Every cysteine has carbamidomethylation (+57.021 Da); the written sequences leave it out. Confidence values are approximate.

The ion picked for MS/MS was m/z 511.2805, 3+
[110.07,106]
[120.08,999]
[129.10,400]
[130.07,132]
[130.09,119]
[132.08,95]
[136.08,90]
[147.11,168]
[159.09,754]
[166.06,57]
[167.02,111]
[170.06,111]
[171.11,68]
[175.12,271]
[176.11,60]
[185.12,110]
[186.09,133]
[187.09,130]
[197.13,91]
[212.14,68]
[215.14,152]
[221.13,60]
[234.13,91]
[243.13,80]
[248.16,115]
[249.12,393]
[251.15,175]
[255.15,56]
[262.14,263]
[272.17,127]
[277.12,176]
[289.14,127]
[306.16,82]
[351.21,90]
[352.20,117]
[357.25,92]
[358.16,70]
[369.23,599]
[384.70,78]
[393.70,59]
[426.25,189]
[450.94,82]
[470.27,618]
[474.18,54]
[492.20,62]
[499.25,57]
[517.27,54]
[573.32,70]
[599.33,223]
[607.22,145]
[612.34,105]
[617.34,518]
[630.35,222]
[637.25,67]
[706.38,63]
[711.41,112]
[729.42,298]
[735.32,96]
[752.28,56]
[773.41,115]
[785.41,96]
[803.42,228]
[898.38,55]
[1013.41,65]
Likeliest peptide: KTEASLVWFTPPR, secure, 99%
Formula: C72H110N18O19 | Calculated mass: 1530.8195 Da | Error: +0.1 ppm | Matched intensity: 58% | Protein's organism: Homo sapiens | Observed mass: 1530.820 Da | Stretches of unproven order: K1-S5
Annotation: imm(F) 120.08, imm(W) 159.09, y1+ 175.12, y3++ 185.12, b2-H2O+ 212.14, int FT-CO 221.13, int FT 249.12, y2-NH3+ 255.15, y2+ 272.17, y3-H2O+ 351.21, y3-NH3+ 352.20, y3+ 369.23, y6-NH3++ 393.70, y4+ 470.27, b5-H2O+ 499.25, b5+ 517.27, y5-H2O+ 599.33, b6-H2O+ 612.34, y5+ 617.34, b6+ 630.35, b7-H2O+ 711.41, b7+ 729.42, y6-H2O+ 785.41, y6+ 803.42

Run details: In terms of species, the sample is from Homo sapiens. Fragmentation by HCD.